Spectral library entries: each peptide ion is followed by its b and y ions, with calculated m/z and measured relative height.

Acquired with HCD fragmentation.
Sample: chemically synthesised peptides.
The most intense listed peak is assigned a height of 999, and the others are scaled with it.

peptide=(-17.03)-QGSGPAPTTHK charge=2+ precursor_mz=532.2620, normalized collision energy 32
<pre>
147.113 (130) [y1]
256.093 (100) [b3]
284.172 (130) [y2]
313.114 (290) [b4]
376.208 (340) [y7^2]
385.219 (80) [y3]
404.719 (180) [y8^2]
410.167 (260) [b5]
448.235 (60) [y9^2]
481.204 (170) [b6]
486.267 (70) [y4]
583.320 (999) [y5]
654.357 (180) [y6]
751.410 (200) [y7]
917.411 (30) [b10]
</pre>

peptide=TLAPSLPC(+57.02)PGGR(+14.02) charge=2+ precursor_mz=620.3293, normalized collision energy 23
<pre>
215.139 (180) [b2]
286.176 (150) [b3]
329.160 (30) [y6^2]
385.703 (20) [y7^2]
400.230 (20) [y4]
477.745 (999) [y9^2]
513.263 (470) [y10^2]
583.345 (90) [b6]
657.314 (519) [y6]
770.398 (30) [y7]
857.430 (50) [y8]
954.483 (320) [y9]
1025.520 (70) [y10]
</pre>

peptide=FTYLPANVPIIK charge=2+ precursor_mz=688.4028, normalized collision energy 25
<pre>
147.113 (20) [y1]
249.123 (120) [b2]
260.197 (10) [y2]
412.187 (390) [b3]
426.271 (250) [y8^2]
470.334 (150) [y4]
482.813 (60) [y9^2]
525.271 (130) [b4]
569.402 (10) [y5]
683.445 (20) [y6]
754.482 (30) [y7]
851.535 (999) [y8]
906.472 (10) [b8]
964.619 (80) [y9]
1127.682 (80) [y10]
</pre>

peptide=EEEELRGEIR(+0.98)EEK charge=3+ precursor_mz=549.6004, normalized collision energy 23
<pre>
147.113 (40) [y1]
259.092 (240) [b2]
276.155 (70) [y2]
281.645 (20) [y4^2]
338.187 (80) [y5^2]
405.198 (110) [y3]
431.219 (20) [y7^2]
509.270 (619) [y8^2]
543.259 (20) [b9^2]
562.283 (200) [y4]
565.812 (829) [y9^2]
630.333 (739) [y10^2]
675.367 (180) [y5]
694.854 (999) [y11^2]
759.376 (70) [y12^2]
804.410 (20) [y6]
861.431 (90) [y7]
</pre>

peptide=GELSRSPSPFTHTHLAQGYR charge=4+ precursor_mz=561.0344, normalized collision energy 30
<pre>
175.119 (80) [y1]
187.071 (110) [b2]
300.155 (40) [b3]
315.664 (40) [b6^2]
338.182 (20) [y2]
387.187 (40) [b4]
395.204 (80) [y3]
407.706 (20) [b8^2]
422.725 (110) [y7^2]
456.233 (40) [b9^2]
473.249 (150) [y8^2]
476.577 (70) [y12^3]
523.262 (190) [y4]
537.939 (30) [y14^3]
541.778 (150) [y9^2]
543.289 (70) [b5]
549.946 (30) [b15^3]
592.302 (180) [y10^2]
594.299 (330) [y5]
618.983 (999) [y16^3]
630.321 (70) [b6]
635.318 (30) [b18^3]
665.836 (90) [y11^2]
699.344 (40) [b13^2]
707.383 (240) [y6]
714.363 (200) [y12^2]
757.879 (30) [y13^2]
767.873 (90) [b14^2]
806.405 (170) [y14^2]
814.405 (80) [b8]
844.442 (200) [y7]
945.490 (120) [y8]
1082.549 (30) [y9]
</pre>